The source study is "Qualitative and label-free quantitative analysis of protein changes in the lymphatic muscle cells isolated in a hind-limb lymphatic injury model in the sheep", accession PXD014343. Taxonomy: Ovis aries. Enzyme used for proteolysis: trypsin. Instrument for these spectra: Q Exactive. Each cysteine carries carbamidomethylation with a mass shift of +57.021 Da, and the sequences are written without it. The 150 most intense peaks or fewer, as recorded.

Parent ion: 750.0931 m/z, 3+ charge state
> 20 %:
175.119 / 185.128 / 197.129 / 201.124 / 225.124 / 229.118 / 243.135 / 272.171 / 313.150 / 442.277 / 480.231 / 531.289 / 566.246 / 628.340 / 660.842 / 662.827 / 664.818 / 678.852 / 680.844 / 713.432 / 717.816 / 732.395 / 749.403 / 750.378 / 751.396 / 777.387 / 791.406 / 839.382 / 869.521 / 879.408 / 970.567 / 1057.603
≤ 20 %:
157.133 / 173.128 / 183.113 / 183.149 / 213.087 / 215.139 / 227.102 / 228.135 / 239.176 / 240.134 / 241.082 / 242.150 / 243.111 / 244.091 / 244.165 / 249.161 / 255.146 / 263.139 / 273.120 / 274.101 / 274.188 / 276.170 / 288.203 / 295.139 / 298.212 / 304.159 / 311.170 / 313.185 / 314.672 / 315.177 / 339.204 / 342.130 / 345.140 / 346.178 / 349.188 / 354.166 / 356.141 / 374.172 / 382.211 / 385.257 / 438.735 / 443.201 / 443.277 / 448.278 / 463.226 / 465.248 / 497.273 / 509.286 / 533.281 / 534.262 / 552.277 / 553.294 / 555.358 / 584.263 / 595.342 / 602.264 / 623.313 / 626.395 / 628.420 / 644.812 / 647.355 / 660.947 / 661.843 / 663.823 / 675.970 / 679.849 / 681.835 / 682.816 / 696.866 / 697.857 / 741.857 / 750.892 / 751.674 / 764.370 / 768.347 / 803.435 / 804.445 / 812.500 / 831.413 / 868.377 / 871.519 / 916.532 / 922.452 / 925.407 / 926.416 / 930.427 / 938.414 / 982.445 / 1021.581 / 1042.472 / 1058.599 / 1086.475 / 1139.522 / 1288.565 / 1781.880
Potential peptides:
- ALLPSQPAAAATVSTGVSALGLPR - confident, 99%
Molecular formula: C99H170N28O31 | Theoretical neutral mass: 2247.2587 Da | Precursor mass error: -0.5 ppm | Matched intensity: 28% | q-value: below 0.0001 | Protein match: Palladin (JEQ12_009377, A0A836D5C4) | Position in protein: 502-525 | Organism: Ovis aries | Order not shown by the fragments: A1-L2, P4-V13
Peak annotations:
869.521: y9
1057.603: y11
175.119: y1
713.432: y7
185.128: b2
442.277: y4
970.567: y10
272.171: y2
313.150: PSQ internal
626.395: y6
555.358: y5
157.133: a2
812.500: y8
311.170: PAAA internal
255.146: y2-NH3
240.134: PAA internal
552.277: PSQPAA internal
242.150: ALG internal
295.139: PSQ-H2O internal
298.212: b3
385.257: y3
382.211: PAAAA internal
1058.599: y11 13C
443.277: y4 13C